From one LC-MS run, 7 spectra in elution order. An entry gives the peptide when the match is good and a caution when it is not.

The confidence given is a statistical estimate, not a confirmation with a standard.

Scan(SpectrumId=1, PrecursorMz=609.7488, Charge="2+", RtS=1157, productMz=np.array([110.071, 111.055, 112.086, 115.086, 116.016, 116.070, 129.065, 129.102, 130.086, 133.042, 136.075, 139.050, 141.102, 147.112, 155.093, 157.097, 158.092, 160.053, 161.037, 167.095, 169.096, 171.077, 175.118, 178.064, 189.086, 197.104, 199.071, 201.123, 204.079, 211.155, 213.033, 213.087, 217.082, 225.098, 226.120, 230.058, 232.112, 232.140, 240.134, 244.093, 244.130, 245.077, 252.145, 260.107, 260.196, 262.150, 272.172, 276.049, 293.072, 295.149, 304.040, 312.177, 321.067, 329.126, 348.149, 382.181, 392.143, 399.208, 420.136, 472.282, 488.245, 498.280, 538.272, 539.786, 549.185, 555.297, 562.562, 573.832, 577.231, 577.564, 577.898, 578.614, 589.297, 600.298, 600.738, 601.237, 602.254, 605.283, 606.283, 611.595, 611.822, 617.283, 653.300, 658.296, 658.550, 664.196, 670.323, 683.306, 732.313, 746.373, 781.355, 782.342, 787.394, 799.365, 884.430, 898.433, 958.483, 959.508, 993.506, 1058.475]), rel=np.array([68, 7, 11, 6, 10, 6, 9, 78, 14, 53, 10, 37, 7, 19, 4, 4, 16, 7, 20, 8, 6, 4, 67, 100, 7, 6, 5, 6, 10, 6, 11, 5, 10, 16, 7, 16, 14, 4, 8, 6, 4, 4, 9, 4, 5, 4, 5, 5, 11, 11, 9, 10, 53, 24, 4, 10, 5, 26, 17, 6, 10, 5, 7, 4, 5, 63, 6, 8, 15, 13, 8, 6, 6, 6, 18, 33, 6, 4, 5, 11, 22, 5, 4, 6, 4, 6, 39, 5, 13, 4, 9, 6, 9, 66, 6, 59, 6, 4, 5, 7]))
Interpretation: C(+57.02)C(+57.02)VEDGVSHR
Posterior probability: 99%
Alternative assignments: none
PTMs: carbamidomethylation on C1 and carbamidomethylation on C2
Precursor mass error: -7.1 ppm
Matched intensity: 54%
Cleavages seen: 8 of 9
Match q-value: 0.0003
Measured neutral mass: 1217.483 Da
Residues whose order the peaks leave open: none
Interpreted peaks: 110.07 imm H, 112.09 imm R-NH3, 129.10 int. GV-CO, 133.04 a1, 157.10 int. GV, 158.09 y1-NH3, 175.12 y1, 197.10 int. SH-CO, 217.08 int. ED-CO, 225.10 int. SH, 232.11 int. C(+57.02)V-CO, 244.13 int. GVS, 245.08 int. ED, 260.11 int. C(+57.02)V, 293.07 a2, 295.15 y2-NH3, 312.18 y2, 321.07 b2, 382.18 y3-NH3, 392.14 a3, 399.21 y3, 420.14 b3, 498.28 y4, 538.27 y5-NH3, 555.30 y5, 601.24 prec-NH3++, 653.30 y6-NH3, 670.32 y6, 781.36 y7-H2O, 782.34 y7-NH3, 799.37 y7, 898.43 y8

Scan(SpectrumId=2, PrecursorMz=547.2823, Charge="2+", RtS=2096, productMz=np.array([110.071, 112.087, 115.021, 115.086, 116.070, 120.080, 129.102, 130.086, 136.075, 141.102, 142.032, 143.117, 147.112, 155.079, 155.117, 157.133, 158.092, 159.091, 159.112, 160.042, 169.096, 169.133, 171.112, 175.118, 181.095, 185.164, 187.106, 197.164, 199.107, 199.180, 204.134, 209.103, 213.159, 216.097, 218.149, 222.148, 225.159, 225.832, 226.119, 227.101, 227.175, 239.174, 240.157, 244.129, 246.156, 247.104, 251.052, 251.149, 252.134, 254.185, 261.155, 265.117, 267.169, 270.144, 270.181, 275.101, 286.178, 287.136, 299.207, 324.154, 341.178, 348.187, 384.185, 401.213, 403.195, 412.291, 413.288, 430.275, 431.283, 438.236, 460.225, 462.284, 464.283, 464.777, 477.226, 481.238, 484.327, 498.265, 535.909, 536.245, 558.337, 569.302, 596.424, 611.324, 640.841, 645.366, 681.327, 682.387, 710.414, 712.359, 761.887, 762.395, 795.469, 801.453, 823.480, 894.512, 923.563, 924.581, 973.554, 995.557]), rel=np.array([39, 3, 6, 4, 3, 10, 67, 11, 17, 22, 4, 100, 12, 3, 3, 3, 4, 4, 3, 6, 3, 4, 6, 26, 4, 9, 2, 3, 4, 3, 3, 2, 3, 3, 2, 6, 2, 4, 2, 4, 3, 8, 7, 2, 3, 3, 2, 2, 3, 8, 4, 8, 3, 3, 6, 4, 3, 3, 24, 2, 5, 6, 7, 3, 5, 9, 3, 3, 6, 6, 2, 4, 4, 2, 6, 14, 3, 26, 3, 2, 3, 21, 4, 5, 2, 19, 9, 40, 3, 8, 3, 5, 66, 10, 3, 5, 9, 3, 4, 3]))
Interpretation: EYGVSQALAR
Posterior probability: 75%
Alternative assignments: another sequence or form (prob. 25%)
Measured neutral mass: 1092.550 Da
Interpreted peaks: 112.09 imm R-NH3, 136.08 imm Y, 158.09 y1-NH3, 175.12 y1, 246.16 y2, 265.12 a2, 275.10 b2-H2O, 430.28 y4, 558.34 y5, 645.37 y6, 801.45 y8

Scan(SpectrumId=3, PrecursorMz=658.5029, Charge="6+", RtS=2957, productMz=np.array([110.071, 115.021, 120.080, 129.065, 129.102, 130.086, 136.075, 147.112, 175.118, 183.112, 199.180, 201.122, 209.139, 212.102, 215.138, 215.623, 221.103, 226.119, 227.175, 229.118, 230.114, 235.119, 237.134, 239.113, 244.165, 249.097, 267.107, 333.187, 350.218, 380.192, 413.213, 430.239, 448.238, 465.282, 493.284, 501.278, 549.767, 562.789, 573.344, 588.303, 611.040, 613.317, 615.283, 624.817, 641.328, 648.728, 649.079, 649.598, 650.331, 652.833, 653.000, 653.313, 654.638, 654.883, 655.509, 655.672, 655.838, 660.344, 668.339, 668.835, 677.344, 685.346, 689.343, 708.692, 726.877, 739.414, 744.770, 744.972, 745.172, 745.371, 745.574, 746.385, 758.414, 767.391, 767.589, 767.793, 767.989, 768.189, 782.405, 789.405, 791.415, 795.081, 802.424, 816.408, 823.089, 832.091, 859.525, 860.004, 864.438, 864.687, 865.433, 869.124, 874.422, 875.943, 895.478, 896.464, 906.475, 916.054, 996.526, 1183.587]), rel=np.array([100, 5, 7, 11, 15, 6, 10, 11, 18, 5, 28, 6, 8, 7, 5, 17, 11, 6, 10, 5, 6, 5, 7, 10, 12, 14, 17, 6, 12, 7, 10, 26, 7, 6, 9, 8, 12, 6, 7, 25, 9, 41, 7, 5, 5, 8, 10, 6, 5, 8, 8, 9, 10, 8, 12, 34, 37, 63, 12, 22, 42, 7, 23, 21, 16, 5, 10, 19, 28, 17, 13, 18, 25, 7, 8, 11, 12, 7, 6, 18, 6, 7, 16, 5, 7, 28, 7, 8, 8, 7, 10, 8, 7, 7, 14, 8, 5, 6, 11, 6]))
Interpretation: LIEHPSS(-18.01)SHQMLSEIRPQAIEQVQTQTHVASAPASR
Posterior probability: 25%
Alternative assignments: LIEHPS(-18.01)SSHQMLSEIRPQAIEQVQTQTHVASAPASR (prob. 25%); LIEHPSSS(-18.01)HQMLSEIRPQAIEQVQTQTHVASAPASR (prob. 25%); LIE(-18.01)HPSSSHQMLSEIRPQAIEQVQTQTHVASAPASR (prob. 5%); another sequence or form (prob. 20%)
Localization is not certain.
Measured neutral mass: 3944.974 Da
Interpreted peaks (best match): 110.07 imm H, 175.12 y1, 183.11 int. LS-H2O, 199.18 a2, 201.12 int. LS, 209.14 int. HV-CO, 212.10 int. QT-H2O, 215.62 y4++, 221.10 int. TH-H2O, 226.12 int. PQ, 227.18 b2, 230.11 int. QT, 235.12 int. HP, 237.13 int. HV, 239.11 int. TH, 249.10 int. EH-H2O, 267.11 int. EH, 333.19 y3, 380.19 int. IEH, 413.21 y4-NH3, 430.24 y4, 448.24 y9++, 465.28 a4, 493.28 b4, 501.28 y5, 549.77 b10++, 562.79 y11++, 588.30 y6, 613.32 y12++, 615.28 b11++, 641.33 y7-H2O, 655.51 prec-H2O^6, 655.67 prec-NH3^6, 655.84 prec-NH3^6 isotope, 668.34 y13-H2O++, 668.84 y13-NH3++, 677.34 y13++, 708.69 b19+++, 726.88 y14++, 746.39 b7, 758.41 y8, 782.41 y15-NH3++, 789.41 b21+++, 832.09 b22+++, 895.48 y9, 906.48 y25+++, 996.53 y10, 1183.59 b21++

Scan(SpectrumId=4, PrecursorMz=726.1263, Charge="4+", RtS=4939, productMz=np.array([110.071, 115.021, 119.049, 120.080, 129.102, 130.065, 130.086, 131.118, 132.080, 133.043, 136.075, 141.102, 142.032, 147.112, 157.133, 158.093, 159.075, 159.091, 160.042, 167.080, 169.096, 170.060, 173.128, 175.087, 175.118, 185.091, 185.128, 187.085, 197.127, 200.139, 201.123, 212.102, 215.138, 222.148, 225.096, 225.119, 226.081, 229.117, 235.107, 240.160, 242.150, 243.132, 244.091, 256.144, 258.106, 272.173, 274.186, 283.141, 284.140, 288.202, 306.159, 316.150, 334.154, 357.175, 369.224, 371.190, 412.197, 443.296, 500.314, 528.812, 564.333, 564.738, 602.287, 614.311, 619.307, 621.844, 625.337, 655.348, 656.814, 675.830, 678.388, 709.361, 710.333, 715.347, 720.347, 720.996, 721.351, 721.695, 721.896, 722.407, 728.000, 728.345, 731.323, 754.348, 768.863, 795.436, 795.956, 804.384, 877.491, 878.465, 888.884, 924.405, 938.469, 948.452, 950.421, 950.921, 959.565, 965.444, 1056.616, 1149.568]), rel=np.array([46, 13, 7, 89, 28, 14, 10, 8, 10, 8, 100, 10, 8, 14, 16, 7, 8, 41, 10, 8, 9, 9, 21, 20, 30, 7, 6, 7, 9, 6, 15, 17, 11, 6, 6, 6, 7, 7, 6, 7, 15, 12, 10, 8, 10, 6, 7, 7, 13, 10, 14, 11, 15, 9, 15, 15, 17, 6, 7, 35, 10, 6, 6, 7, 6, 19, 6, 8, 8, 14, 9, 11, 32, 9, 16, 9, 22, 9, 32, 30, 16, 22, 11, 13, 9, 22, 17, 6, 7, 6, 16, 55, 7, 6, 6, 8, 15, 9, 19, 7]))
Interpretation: ALPWQLNDPNYFSIDAPPSFK(+57.02)PAKK
Posterior probability: 55%
Alternative assignments: ALPWQLNDPNYFSIDAPPSFKPAK(+57.02)K (prob. 15%); another sequence or form (prob. 30%)
Localization is not certain.
Measured neutral mass: 2900.476 Da
Interpreted peaks (best match): 120.08 imm F, 129.10 y1-H2O, 130.09 y1-NH3, 136.08 imm Y, 147.11 y1, 157.13 a2, 159.09 imm W, 185.13 b2, 316.15 int. SID, 412.20 int. PWQ, 443.30 y4, 528.81 y9++, 564.33 y10++, 621.84 y11++, 655.35 y17+++, 678.39 y12++, 721.90 y13++, 754.35 int. PWQLND, 795.44 y14++, 938.47 b8, 959.57 y8, 1056.62 y9, 1149.57 b10

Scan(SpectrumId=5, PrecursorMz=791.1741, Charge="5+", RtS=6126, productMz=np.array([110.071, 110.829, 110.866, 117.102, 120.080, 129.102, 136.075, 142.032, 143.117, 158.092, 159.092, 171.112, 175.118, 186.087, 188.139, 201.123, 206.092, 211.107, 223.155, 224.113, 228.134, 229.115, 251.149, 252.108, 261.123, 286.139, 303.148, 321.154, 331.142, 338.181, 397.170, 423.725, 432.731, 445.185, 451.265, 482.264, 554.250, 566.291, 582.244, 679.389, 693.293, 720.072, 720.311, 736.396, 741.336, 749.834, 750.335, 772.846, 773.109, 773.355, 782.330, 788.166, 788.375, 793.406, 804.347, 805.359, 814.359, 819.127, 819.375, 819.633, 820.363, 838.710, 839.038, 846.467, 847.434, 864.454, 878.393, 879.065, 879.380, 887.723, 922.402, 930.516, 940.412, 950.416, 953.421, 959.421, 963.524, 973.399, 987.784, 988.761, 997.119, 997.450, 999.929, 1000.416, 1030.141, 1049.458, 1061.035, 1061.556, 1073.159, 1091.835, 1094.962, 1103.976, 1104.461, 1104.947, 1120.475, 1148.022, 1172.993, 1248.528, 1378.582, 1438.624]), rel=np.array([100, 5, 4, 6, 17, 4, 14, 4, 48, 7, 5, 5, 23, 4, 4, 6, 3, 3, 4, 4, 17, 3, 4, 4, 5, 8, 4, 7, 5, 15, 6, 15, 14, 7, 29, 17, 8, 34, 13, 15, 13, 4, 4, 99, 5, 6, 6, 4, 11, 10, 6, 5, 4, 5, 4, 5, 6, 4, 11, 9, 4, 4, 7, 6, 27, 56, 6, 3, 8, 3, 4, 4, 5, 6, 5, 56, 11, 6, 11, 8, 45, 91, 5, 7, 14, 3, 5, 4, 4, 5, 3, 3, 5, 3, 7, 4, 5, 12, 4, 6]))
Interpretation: (+57.02)-IC(+57.02)NHPYMFQHIEESFSEHLGFTGGIVQGLDLYR
Posterior probability: 90%
Alternative assignments: none
PTMs: carbamidomethylation on the N-terminus and carbamidomethylation on C2
Precursor mass error: -4.2 ppm
Matched intensity: 77%
Cleavages seen: 23 of 32
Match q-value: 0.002
Measured neutral mass: 3950.834 Da
Residues whose order the peaks leave open: P5-M7, E13-S14, F15-E17, H18-F21, T22-G23
Interpreted peaks: 110.07 imm H, 120.08 imm F, 136.08 imm Y, 143.12 a1, 158.09 y1-NH3, 171.11 b1, 175.12 y1, 186.09 int. QG, 223.16 int. HI-CO, 224.11 int. NH-CO, 228.13 int. VQ, 251.15 int. HI, 252.11 int. NH, 261.12 int. PY, 286.14 int. GLD, 303.15 a2, 321.15 y2-NH3, 331.14 b2, 338.18 y2, 423.73 y7-H2O++, 432.73 y7++, 445.19 b3, 451.27 y3, 482.26 y8++, 554.25 a4, 566.29 y4, 582.24 b4, 693.29 b10++, 736.40 y6, 749.83 b11++, 750.34 b11++ isotope, 804.35 int. PYMFQH, 805.36 b12-H2O++, 814.36 b12++, 847.43 y7-NH3, 864.45 y7, 887.72 b21+++, 922.40 b14++, 940.41 b23+++, 959.42 b24+++, 963.52 y8, 973.40 b7, 997.12 b25+++, 997.45 b25+++ isotope, 1030.14 b26+++, 1091.84 b28+++, 1094.96 b17-H2O++, 1103.98 b17++, 1120.48 b8, 1248.53 b9, 1438.62 b24++

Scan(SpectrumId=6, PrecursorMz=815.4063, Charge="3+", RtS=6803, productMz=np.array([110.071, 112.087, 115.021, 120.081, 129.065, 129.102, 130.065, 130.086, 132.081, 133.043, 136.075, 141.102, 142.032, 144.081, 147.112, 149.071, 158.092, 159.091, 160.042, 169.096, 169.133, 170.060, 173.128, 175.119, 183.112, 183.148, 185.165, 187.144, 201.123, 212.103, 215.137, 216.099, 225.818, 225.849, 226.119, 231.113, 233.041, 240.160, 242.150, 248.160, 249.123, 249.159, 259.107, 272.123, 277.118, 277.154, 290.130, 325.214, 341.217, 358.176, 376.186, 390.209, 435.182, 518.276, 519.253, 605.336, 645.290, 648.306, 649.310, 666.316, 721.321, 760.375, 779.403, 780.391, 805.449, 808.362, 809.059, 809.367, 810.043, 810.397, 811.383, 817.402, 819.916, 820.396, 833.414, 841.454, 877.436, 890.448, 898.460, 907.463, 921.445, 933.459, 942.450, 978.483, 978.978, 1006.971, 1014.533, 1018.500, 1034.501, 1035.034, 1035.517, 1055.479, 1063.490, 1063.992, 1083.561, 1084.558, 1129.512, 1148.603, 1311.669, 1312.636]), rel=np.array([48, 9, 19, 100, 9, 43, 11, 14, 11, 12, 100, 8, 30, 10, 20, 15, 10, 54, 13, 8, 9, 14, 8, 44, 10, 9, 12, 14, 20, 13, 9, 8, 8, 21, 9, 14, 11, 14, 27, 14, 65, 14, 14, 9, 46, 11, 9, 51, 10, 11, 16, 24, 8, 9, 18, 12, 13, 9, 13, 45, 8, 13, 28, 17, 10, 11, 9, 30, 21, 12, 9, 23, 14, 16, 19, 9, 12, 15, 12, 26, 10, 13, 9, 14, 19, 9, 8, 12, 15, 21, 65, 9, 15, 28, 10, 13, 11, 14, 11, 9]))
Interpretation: EFVIC(+57.02)DKYLQQIFES(-18.01)QRMK
Posterior probability: 55%
Alternative assignments: EFVIC(+57.02)DKYLQQIFE(-18.01)SQRMK (prob. 30%); another sequence or form (prob. 15%)
Localization is not certain.
Measured neutral mass: 2443.197 Da
Interpreted peaks (best match): 112.09 imm R-NH3, 120.08 imm F, 129.10 y1-H2O, 130.09 y1-NH3, 133.04 imm C(cam), 136.08 imm Y, 147.11 y1, 249.12 a2, 259.11 b2-H2O, 277.12 b2, 358.18 b3-H2O, 376.19 b3, 649.31 b5, 760.38 y6, 898.46 y14++, 907.46 y7, 933.46 b15-NH3++, 978.48 y15++, 978.98 y15++ isotope, 1035.03 y16++, 1055.48 b8, 1084.56 y17++, 1148.60 y9

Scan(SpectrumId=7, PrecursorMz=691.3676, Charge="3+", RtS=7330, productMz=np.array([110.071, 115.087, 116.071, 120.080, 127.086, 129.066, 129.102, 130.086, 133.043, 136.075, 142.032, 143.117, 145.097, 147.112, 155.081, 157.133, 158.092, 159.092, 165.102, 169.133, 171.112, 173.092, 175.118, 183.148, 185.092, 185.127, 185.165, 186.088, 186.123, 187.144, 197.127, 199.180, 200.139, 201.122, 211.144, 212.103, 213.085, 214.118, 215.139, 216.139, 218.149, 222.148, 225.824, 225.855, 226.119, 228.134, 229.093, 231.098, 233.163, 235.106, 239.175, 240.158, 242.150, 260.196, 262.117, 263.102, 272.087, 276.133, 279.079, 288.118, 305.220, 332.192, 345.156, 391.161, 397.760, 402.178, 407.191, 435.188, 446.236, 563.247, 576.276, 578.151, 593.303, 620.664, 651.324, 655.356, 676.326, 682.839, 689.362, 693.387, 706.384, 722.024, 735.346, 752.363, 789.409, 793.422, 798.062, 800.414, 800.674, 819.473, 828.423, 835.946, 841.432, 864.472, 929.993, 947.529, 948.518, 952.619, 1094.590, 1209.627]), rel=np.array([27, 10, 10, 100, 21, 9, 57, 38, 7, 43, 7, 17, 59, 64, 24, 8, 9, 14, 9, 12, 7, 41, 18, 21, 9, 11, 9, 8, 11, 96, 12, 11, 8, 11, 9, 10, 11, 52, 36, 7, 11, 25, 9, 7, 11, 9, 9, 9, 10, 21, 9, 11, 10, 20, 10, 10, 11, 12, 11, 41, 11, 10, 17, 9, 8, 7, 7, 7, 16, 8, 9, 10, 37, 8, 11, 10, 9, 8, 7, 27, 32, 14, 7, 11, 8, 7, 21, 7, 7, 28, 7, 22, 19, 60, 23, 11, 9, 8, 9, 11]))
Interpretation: (+43.01)-GLMGPLTELDTKDVDALLK
Posterior probability: 40%
Alternative assignments: another sequence or form (prob. 60%)
Measured neutral mass: 2071.081 Da
Interpreted peaks: 129.10 y1-H2O, 130.09 y1-NH3, 147.11 y1, 186.12 a2, 187.14 y3++, 214.12 b2, 260.20 y2, 345.16 b3, 402.18 b4, 864.47 y16++, 929.99 y17++

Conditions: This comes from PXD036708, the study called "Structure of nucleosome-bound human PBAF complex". The biological material was derived from Homo sapiens. Structural study of the recombinant 13-subunit human PBAF chromatin remodeling complex bound to an in vitro acetylated nucleosome in the ADP-BeF3 state. Cross-linking mass spectrometry of the PBAF-nucleosome complex supported cryo-EM model building; the three runs are repeat injections of one cross-linked sample. Experimental condition: strain: Expi293F; material: purified recombinant PBAF complex bound to acetylated nucleosome; treatment: DSS cross-linking with ADP-BeF3. Protease for the digest: trypsin. Measured on Q Exactive (HCD).